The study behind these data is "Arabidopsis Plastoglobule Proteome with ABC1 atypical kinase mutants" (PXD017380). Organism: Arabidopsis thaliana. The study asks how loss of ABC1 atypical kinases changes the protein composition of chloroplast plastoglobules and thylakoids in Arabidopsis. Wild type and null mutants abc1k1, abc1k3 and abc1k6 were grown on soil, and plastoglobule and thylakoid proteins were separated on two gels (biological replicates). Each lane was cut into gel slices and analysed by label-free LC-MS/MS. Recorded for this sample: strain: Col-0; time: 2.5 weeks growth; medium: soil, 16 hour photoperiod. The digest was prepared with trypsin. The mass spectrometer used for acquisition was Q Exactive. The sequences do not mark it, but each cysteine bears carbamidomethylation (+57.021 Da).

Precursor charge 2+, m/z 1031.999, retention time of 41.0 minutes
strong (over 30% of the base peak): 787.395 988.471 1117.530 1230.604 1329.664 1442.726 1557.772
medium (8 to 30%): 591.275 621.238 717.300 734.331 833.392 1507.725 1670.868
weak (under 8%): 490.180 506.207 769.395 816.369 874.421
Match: MNM[Oxidation]LDLVLEGGSPVGTDNGK [low, 55%] / M[Oxidation]NMLDLVLEGGSPVGTDNGK [low, 45%]
Peak assignments (top candidate):
* 591.275 = y6
* 787.395 = y8
* 874.421 = y9
* 988.471 = y11
* 1117.530 = y12
* 1230.604 = y13
* 1329.664 = y14
* 1442.726 = y15
* 1557.772 = y16
* 1670.868 = y17
* 506.207 = b4
* 621.238 = b5
* 734.331 = b6
* 833.392 = b7
* 769.395 = y8-H2O
* 717.300 = b6-NH3
* 816.369 = b7-NH3